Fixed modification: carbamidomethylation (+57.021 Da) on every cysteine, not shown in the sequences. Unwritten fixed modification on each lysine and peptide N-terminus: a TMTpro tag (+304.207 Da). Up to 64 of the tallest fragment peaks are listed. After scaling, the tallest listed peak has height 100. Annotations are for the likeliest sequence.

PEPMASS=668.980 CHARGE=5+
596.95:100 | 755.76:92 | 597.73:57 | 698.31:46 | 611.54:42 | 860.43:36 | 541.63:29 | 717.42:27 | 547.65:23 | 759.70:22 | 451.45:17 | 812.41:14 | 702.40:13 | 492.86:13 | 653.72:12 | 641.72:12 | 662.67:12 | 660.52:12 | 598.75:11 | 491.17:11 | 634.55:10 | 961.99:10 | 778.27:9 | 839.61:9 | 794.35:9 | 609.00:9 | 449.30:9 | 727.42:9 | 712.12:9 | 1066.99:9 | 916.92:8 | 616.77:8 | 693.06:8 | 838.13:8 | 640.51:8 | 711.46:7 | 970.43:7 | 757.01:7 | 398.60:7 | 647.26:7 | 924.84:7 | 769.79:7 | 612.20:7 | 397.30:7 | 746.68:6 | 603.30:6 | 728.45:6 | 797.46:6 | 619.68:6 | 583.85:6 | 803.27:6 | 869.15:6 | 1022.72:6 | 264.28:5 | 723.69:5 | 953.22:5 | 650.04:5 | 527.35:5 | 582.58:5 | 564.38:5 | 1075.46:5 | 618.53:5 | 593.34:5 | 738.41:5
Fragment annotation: y1 451.45, y8++ 662.67, y9++ 698.31, y10++ 755.76, y11++ 812.41, y13+++ 609.00, y16+++ 717.42, b3++ 491.17, b4++ 547.65, b5++ 596.95, b7++ 702.40, b8++ 759.70, b10++ 860.43, b11++ 916.92, y6++ or y11+++ 541.63
Peptide matches:
* KNEIVPIDSNLDAEILQDHHK [very strong, 99%]
Modifications: only the fixed ones; Molecular formula: C129[13C]21H245N33[15N]6O45; Monoisotopic mass: 3339.8608 Da; Protein match: Nesprin-1 (SYNE1, Q8NF91); Species: Homo sapiens; Observed mass: 3339.864 Da

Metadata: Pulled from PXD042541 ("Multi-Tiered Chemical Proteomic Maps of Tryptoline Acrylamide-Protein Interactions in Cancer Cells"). Species of origin: Homo sapiens. Sample details: strain: Ramos; material: cells. Digestion was done with trypsin. The spectra were recorded with CID fragmentation. Fragment tolerance: 0.5 m/z.